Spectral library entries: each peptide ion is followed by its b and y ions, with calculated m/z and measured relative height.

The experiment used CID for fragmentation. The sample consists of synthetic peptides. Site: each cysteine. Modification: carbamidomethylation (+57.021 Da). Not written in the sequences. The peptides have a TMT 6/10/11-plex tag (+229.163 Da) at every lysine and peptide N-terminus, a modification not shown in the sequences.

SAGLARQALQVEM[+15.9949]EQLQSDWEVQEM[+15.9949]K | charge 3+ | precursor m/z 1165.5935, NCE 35
376.276(13.6) = y1
445.261(4.5) = b3
523.311(13.6) = y2
549.335(9.1) = b9++
558.345(9.1) = b4
613.364(27.3) = b10++
629.382(9.1) = b5
652.354(18.2) = y3
662.899(13.6) = b11++
698.834(9.1) = y9++
727.420(40.9) = b12++
762.864(9.1) = y10++
780.412(40.9) = y4
785.483(9.1) = b6
800.938(9.1) = b13++
819.406(9.1) = y11++
865.459(36.4) = b14++
879.481(40.9) = y5
883.435(18.2) = y12++
913.542(9.1) = b7
929.488(50.0) = b15++
984.579(18.2) = b8
986.030(54.5) = b16++
1008.523(36.4) = y6
1050.059(59.1) = b17++
1085.995(9.1) = y15++
1093.575(36.4) = b18++
1097.663(36.4) = b9
1151.089(45.5) = b19++
1194.603(77.3) = y7
1225.721(27.3) = b10
1244.129(40.9) = b20++
1291.619(4.5) = y19++
1308.650(100.0) = b21++
1309.630(54.5) = y8
1324.790(40.9) = b11
1358.184(77.3) = b22++
1396.662(63.6) = y9
1422.213(36.4) = b23++
1453.832(27.3) = b12
1486.735(40.9) = b24++
1524.720(31.8) = y10
1525.760(22.7) = y23++
1560.252(9.1) = b25++
1589.789(4.5) = y25++
1600.868(9.1) = b13
1637.804(40.9) = y11
1729.910(4.5) = b14
1765.863(4.5) = y12
1857.969(4.5) = b15
1971.053(4.5) = b16

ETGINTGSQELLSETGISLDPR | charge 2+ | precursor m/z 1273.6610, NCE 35
387.199(3.7) = y3
460.260(7.4) = b2
517.282(23.5) = b3
587.315(19.8) = y5
594.317(2.5) = y11++
630.366(25.9) = b4
700.399(4.9) = y6
715.380(3.7) = y13++
744.409(35.8) = b5
757.420(17.3) = y7
779.410(1.2) = y14++
845.457(28.4) = b6
851.436(4.9) = y16++
858.468(40.7) = y8
902.478(17.3) = b7
987.511(25.9) = y9
989.510(18.5) = b8
1015.524(7.4) = y19++
1044.034(16.1) = y20++
1074.543(60.5) = y10
1094.558(13.6) = y21++
1117.569(21.0) = b9
1187.627(42.0) = y11
1246.611(60.5) = b10
1300.711(22.2) = y12
1359.695(49.4) = b11
1429.753(16.1) = y13
1472.779(100.0) = b12
1557.812(9.9) = y14
1559.811(21.0) = b13
1644.844(7.4) = y15
1688.854(53.1) = b14
1701.865(22.2) = y16
1789.902(27.1) = b15
1802.913(12.3) = y17
1846.923(14.8) = b16
1960.007(44.4) = b17

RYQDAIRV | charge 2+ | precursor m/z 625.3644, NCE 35
274.187(1.0) = y2
386.271(5.0) = b1
387.271(2.0) = y3
396.714(7.0) = b4++
432.732(3.0) = y7++
458.309(80.0) = y4
488.774(8.0) = b6++
549.335(3.0) = b2
566.825(28.0) = b7++
573.336(3.0) = y5
677.393(3.0) = b3
701.394(1.0) = y6
792.420(100.0) = b4
863.457(3.0) = b5
864.457(10.0) = y7
976.541(7.0) = b6

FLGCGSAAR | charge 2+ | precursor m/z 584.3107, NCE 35
175.119(13.0) = y1
231.127(4.0) = y5++
246.156(2.0) = y2
317.193(4.0) = y3
377.239(66.0) = b1
396.195(1.0) = y8++
404.225(5.0) = y4
461.247(14.0) = y5
490.323(48.0) = b2
547.344(25.0) = b3
621.277(12.0) = y6
678.299(78.0) = y7
707.375(22.0) = b4
764.396(20.0) = b5
791.383(100.0) = y8
851.428(31.0) = b6
922.465(52.0) = b7
993.503(56.0) = b8

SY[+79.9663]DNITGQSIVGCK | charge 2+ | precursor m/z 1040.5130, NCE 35
317.202(2.0) = b1
376.276(22.0) = y1
536.306(9.0) = y2
539.300(2.0) = y8++
560.232(4.0) = b2
593.328(86.0) = y3
675.259(100.0) = b3
692.396(62.0) = y4
703.387(4.0) = y11++
760.901(2.0) = y12++
789.302(26.0) = b4
805.480(24.0) = y5
892.512(52.0) = y6
902.386(42.0) = b5
1003.434(19.0) = b6
1020.571(16.0) = y7
1060.455(9.0) = b7
1077.592(45.0) = y8
1178.640(52.0) = y9
1188.514(34.0) = b8
1275.546(4.0) = b9
1291.724(12.0) = y10
1388.630(18.0) = b10
1405.767(85.0) = y11
1487.698(46.0) = b11
1520.794(11.0) = y12
1544.719(7.0) = b12
1704.750(10.0) = b13
1763.824(3.0) = y13

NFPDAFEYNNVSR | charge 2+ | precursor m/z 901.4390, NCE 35
344.213(29.0) = b1
361.219(1.0) = y3
475.262(3.0) = y4
491.282(34.0) = b2
588.334(2.0) = b3
589.305(4.0) = y5
656.302(2.0) = y11++
703.361(86.0) = b4
729.836(3.0) = y12++
752.369(33.0) = y6
774.398(15.0) = b5
881.411(9.0) = y7
921.467(11.0) = b6
1028.480(11.0) = y8
1050.509(29.0) = b7
1099.517(100.0) = y9
1213.573(6.0) = b8
1214.544(9.0) = y10
1311.596(66.0) = y11
1327.616(5.0) = b9
1441.659(6.0) = b10
1458.665(17.0) = y12
1540.727(4.0) = b11
1627.759(5.0) = b12

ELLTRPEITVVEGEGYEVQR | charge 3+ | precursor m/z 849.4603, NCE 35
303.178(2.0) = y2
359.213(14.0) = b1
376.190(3.0) = y6++
402.246(18.0) = y3
421.768(16.0) = b5++
470.295(5.0) = b6++
472.297(16.0) = b2
531.289(5.0) = y4
533.744(1.0) = y9++
534.816(36.0) = b7++
583.278(3.0) = y10++
585.381(18.0) = b3
591.358(6.0) = b8++
632.812(4.0) = y11++
641.882(23.0) = b9++
683.336(5.0) = y12++
686.429(9.0) = b4
691.416(57.0) = b10++
694.352(9.0) = y5
740.950(53.0) = b11++
751.373(48.0) = y6
804.399(2.0) = y14++
805.472(100.0) = b12++
833.982(6.0) = b13++
842.530(3.0) = b5
880.416(7.0) = y7
898.504(54.0) = b14++
927.015(43.0) = b15++
930.976(2.0) = y16++
937.437(66.0) = y8
939.582(16.0) = b6
981.500(3.0) = y17++
1008.546(25.0) = b16++
1038.042(14.0) = y18++
1066.480(31.0) = y9
1068.625(10.0) = b7
1073.068(62.0) = b17++
1094.584(9.0) = y19++
1122.602(13.0) = b18++
1165.548(33.0) = y10
1181.709(3.0) = b8
1186.631(21.0) = b19++
1264.617(8.0) = y11
1282.757(2.0) = b9
1365.664(9.0) = y12
1381.825(6.0) = b10
1478.749(7.0) = y13
1480.894(8.0) = b11
1704.844(5.0) = y15